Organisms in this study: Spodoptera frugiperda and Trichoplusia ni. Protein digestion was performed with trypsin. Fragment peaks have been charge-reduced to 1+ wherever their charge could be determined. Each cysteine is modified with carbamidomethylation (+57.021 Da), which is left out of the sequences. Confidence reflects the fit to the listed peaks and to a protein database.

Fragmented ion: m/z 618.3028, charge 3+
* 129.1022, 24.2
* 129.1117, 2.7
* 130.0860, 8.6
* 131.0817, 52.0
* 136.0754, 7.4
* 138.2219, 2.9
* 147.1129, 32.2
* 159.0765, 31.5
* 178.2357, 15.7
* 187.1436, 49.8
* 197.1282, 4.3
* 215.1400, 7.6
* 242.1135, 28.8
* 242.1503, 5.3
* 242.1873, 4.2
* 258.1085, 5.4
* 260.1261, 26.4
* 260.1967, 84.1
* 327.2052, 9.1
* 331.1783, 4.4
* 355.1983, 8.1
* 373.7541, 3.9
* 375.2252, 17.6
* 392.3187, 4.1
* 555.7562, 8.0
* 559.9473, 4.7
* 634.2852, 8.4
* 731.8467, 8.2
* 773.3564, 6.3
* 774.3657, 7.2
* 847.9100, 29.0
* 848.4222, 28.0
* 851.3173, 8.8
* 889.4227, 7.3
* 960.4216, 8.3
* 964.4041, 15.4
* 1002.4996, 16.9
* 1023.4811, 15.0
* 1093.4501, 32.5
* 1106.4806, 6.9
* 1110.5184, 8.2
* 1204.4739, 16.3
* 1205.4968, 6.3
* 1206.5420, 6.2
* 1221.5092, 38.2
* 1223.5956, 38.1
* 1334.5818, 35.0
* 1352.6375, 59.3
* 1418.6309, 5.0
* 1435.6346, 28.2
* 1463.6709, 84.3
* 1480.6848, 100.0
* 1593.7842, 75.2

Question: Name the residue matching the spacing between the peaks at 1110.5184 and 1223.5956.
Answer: Spacing 113.0772 -> leucine or isoleucine (L/I), residue mass 113.0841.

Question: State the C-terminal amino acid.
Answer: Lysine, written K.

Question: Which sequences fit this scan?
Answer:
  SATLQELGYRDEN(deam)DLK: 0.95

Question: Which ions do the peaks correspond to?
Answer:
- 129.1022: y1-H2O
- 130.0860: y1-NH3
- 131.0817: a2
- 136.0754: immonium Y
- 147.1129: y1
- 159.0765: b2
- 187.1436: int(TL-CO)
- 197.1282: int(TL-H2O)
- 215.1400: int(TL)
- 242.1135: b3-H2O
- 242.1503: int(LQ)
- 242.1873: y2-H2O
- 258.1085: int(QE)
- 260.1261: b3
- 260.1967: y2
- 355.1983: b4-H2O
- 375.2252: y3
- 555.7562: y9++
- 731.8467: y12-H2O++
- 847.9100: y14++
- 1110.5184: y9
- 1223.5956: y10
- 1352.6375: y11
- 1463.6709: y12-NH3
- 1480.6848: y12
- 1593.7842: y13